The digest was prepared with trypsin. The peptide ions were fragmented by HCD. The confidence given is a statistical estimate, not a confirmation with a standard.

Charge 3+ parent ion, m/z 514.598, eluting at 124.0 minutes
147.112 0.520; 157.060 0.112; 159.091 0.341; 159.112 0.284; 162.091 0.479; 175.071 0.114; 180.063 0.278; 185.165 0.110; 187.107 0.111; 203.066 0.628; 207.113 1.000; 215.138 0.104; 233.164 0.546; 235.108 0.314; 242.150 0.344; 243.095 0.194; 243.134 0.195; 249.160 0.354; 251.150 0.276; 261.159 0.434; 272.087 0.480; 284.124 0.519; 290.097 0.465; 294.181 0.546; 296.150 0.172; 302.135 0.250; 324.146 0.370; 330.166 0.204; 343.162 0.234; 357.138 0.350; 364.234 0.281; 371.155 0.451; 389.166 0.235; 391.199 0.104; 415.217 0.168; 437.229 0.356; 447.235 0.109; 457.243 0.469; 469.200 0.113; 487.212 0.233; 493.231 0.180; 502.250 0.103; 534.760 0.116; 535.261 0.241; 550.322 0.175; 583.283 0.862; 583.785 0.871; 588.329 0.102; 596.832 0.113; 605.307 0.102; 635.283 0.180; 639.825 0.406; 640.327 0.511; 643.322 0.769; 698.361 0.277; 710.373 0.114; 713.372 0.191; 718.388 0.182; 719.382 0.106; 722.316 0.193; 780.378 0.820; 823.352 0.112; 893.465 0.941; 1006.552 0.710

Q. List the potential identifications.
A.
1. FSDSVILHWYFK | very strong

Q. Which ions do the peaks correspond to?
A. 207.113 = a_2, 893.465 = y_6, 780.378 = y_5, 643.322 = y_4, 1006.552 = y_7, 294.181 = y_2, 147.112 = y_1, 284.124 = int(DSV-H2O), 272.087 = int(SDS-H2O), 457.243 = y_3, 290.097 = int(SDS), 437.229 = int(LHW), 159.091 = immonium W, 235.108 = b_2, 364.234 = int(ILH), 302.135 = int(DSV), 389.166 = int(SDSV), 415.217 = int(DSVI), 596.832 = y_9++, 447.235 = y_6++

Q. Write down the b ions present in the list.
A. b2.